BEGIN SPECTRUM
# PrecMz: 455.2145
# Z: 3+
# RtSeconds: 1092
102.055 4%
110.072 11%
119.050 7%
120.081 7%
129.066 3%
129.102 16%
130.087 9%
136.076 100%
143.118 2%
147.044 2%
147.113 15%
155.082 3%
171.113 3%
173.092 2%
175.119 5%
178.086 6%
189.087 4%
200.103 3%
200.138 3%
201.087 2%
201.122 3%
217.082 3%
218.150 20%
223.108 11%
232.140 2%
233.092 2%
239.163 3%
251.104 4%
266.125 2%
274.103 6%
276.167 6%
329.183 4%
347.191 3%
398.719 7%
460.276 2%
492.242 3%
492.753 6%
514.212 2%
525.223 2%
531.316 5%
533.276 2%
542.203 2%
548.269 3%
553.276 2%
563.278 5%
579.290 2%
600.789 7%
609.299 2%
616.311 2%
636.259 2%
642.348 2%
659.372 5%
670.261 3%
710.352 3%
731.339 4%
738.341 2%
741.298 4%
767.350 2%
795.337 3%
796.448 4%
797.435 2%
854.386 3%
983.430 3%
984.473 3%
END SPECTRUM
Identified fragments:
102.055 → immonium E
110.072 → immonium H
129.102 → y1-18
130.087 → y1-17
136.076 → immonium Y
147.113 → y1
173.092 → int(EA-28)
189.087 → int(SE-28)
200.103 → int(QA)
200.138 → y2-18
201.087 → int(EA)
201.122 → y2-17
217.082 → int(SE)
218.150 → y2
223.108 → a2
233.092 → b2-18
251.104 → b2
266.125 → int(HQ)
274.103 → int(SEG)
329.183 → y3-18
347.191 → y3
398.719 → y7(2+)
460.276 → y4
492.753 → y9(2+)
531.316 → y5
548.269 → y10-18(2+)
600.789 → y11(2+)
642.348 → y6-17
659.372 → y6
Ranking:
- YSEGMHQAIEAK - 0.99
Mods: none
Matched intensity: 70%
Backbone bonds with an ion: 10 of 11
Protein match: Protein translocase subunit SecA (secA, Q0RR55)
Species: Frankia alni
Order not fixed by the main ion series: G4-M5

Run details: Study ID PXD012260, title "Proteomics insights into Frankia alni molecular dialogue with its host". Sample source (organism): Frankia alni ACN14a. Conditions of this sample: strain: ACN14a. The proteins underwent trypsin digestion. Instrument | Q Exactive.